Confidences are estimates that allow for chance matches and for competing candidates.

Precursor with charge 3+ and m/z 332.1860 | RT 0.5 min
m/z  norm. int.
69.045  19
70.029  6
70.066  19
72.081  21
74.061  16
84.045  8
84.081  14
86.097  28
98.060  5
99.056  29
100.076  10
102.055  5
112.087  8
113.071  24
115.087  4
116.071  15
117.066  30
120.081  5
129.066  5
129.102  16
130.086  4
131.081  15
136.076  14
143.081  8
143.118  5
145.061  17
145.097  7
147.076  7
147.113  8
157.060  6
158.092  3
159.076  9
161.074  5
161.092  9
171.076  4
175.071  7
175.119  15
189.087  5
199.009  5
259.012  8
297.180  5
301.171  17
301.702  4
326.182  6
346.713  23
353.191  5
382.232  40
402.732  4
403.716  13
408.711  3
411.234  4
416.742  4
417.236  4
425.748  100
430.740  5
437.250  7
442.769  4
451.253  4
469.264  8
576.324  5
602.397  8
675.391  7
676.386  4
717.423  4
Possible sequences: {"GSSAVRVYR": "99%"}
PTMs: none
Calculated mass: 993.5356 Da
Precursor mass error: +0.6 ppm
Intensity explained: 49%
Cleavages seen: 7 of 8
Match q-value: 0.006
Measured neutral mass: 993.536 Da
Stretches of unproven order: V7-Y8
Annotation: imm(V) (72.08) | imm(R-NH3) (112.09) | a2 (117.07) | internal-SA-CO (131.08) | imm(Y) (136.08) | b2 (145.06) | internal-SS-CO (147.08) | internal-SS-H2O (157.06) | y1-NH3 (158.09) | internal-SA (159.08) | internal-SS (175.07) | y1 (175.12) | y4²⁺ (297.18) | precursor-H2O³⁺ (326.18) | y5²⁺ (346.71) | y6²⁺ (382.23) | y7-H2O²⁺ (416.74) | y7-NH3²⁺ (417.24) | y7²⁺ (425.75) | y3 (437.25) | y8²⁺ (469.26) | y4-NH3 (576.32) | y5-NH3 (675.39)

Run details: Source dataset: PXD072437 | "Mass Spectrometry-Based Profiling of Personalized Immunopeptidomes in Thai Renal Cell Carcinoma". Source organism: Homo sapiens. Conditions of this sample: material: kidney tumour tissue; clinical group: renal cell carcinoma; extract: HLA class I immunopeptides (W6/32 immunoprecipitation); fraction: 10. These peptides were analyzed without prior protease digestion. The spectra were recorded on Q Exactive HF.